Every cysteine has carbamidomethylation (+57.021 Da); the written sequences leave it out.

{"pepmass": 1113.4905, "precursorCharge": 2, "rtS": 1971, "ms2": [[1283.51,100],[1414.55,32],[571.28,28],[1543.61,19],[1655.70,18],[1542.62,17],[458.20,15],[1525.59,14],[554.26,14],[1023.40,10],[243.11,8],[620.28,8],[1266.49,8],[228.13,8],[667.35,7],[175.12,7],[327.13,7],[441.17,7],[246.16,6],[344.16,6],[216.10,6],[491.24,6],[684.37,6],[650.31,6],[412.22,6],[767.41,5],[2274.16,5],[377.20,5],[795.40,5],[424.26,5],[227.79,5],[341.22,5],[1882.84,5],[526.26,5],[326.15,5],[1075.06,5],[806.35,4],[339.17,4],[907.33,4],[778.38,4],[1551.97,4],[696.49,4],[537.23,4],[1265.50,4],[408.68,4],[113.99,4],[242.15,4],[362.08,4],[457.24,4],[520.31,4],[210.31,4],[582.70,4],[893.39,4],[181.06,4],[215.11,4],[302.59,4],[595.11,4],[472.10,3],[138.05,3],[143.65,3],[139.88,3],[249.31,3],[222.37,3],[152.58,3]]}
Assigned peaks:
175.12  y1 +R
246.16  y2 +A
377.20  y3 +M
491.24  y4 +N
620.28  y5 +Q[Deamidated]
806.35  y7 +GE
1023.40  y9 +GC
1283.51  y11 +PY
1414.55  y12 +M
1542.62  y13 +Q
1655.70  y14 +L
1882.84  y16 +NL
216.10  b2 +NT
344.16  b3 +Q
458.20  b4 +N
571.28  b5 +L
684.37  b6 +L
1265.50  y11-H2O
1266.49  y11-NH3
1525.59  y13-NH3
326.15  b3-H2O
327.13  b3-NH3
441.17  b4-NH3
554.26  b5-NH3
667.35  b6-NH3
795.40  b7-NH3
215.11  int. QN-CO
228.13  int. NL
242.15  int. LQ
243.11  int. QN
341.22  int. NLL
457.24  int. TQNL
1543.61  y13 iso1
Candidate sequences:
* NTQNLLQMPYGCGEQ[Deamidated]NMAR 0.80
* NTQNLLQMPYGCGEQN[Deamidated]MAR 0.20
Same sequence; the site is what is uncertain.
Protein match: Alpha-2-macroglobulin (A2M, Q7SIH1) | Protein's organism: Bos taurus

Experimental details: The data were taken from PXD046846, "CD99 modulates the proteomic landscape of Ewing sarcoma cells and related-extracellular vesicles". Species sampled: Homo sapiens. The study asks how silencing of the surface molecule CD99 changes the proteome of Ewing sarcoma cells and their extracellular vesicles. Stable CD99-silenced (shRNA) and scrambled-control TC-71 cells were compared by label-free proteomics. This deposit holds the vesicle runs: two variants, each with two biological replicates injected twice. Sample conditions: strain: TC-71; material: extracellular vesicles from cell culture medium; health: Ewing sarcoma; medium: IMDM with 10% vesicle-depleted fetal bovine serum; time: 24 h conditioning; extract: RIPA lysate, tryptic digest. Digest: trypsin. Instrument: Q Exactive.